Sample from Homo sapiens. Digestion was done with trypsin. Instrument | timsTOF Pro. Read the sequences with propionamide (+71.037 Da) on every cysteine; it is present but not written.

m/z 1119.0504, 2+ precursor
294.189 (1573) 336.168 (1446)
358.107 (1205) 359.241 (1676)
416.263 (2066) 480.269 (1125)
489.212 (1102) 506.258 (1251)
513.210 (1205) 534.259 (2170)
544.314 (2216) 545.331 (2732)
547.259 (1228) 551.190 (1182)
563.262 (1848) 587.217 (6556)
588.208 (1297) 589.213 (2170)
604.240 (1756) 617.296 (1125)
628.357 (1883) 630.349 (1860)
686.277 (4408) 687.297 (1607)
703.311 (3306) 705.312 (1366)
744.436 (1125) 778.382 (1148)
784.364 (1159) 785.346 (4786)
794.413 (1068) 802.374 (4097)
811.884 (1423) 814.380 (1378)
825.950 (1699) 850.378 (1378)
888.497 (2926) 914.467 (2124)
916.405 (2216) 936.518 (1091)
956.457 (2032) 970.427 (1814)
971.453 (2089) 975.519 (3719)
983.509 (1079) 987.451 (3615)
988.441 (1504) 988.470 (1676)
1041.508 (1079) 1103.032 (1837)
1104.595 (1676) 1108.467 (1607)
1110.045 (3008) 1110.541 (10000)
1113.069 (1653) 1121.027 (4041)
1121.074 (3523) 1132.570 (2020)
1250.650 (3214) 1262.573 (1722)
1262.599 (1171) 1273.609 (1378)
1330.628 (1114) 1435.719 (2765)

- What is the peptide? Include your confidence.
  1. QTQMDVVNAFQSGSSIQGALR (prob. 0.99)

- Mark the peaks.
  {"359.24": "y3", "416.26": "y4", "544.31": "y5", "744.44": "y7", "888.50": "y9", "975.52": "y10", "1250.65": "y12", "1435.72": "y14", "489.21": "b4", "604.24": "b5", "703.31": "b6", "802.37": "b7", "916.41": "b8", "987.45": "b9", "1262.57": "b11", "587.22": "b5-NH3", "686.28": "b6-NH3", "784.36": "b7-H2O", "785.35": "b7-NH3", "970.43": "b9-NH3", "1110.05": "precursor-H2O 2+", "1110.54": "precursor-NH3 2+"}

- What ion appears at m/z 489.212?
  m/z 489.212 corresponds to b4, i.e. the first 4 residues (QTQM), charge 1+.

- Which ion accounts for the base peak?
  The peak at m/z 1110.541 belongs to precursor-NH3 2+, i.e. the whole peptide after loss of ammonia.

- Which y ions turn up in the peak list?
  y3, y4, y5, y7, y9, y10, y12 and y14.